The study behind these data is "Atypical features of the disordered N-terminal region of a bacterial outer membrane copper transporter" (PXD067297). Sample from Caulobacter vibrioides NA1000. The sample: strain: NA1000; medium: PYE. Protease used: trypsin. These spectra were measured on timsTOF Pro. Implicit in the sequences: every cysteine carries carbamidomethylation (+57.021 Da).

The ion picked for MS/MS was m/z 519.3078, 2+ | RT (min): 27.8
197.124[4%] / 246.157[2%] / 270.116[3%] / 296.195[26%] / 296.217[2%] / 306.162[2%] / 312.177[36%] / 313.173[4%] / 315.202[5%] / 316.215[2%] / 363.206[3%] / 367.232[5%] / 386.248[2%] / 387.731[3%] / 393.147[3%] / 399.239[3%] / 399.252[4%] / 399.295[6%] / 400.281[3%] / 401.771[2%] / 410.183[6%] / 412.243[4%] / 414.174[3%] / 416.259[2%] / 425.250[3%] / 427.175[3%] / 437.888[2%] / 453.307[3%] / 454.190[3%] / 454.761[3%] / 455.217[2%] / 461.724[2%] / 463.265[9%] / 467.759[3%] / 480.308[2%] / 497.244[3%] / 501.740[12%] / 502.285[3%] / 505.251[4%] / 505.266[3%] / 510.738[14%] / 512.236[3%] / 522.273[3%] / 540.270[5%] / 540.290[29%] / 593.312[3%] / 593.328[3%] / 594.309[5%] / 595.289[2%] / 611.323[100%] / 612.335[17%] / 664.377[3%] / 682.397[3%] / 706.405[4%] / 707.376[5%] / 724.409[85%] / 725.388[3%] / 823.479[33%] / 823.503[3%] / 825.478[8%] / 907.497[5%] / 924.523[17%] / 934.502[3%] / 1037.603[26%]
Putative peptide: LTVLAIDHR
Confidence: very high
Bonds covered: 6 of 8
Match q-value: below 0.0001
From protein: 5-dehydro-2-deoxygluconokinase IolC (iolC, A0A0H3C6B4)
Location: 363-371
Organism: Caulobacter vibrioides
Measured neutral mass: 1036.601 Da
Residues whose order the peaks leave open: I6-D7, H8-R9
Assigned peaks: 611.323 y5; 724.409 y6; 312.177 y2; 823.479 y7; 540.290 y4; 1037.603 precursor; 296.195 b3-H2O; 924.523 y8; 410.183 y3-NH3; 907.497 y8-NH3; 707.376 y6-NH3; 412.243 y7^2+; 706.405 y6-H2O; 593.312 y5-H2O; 522.273 y4-H2O; 306.162 y5^2+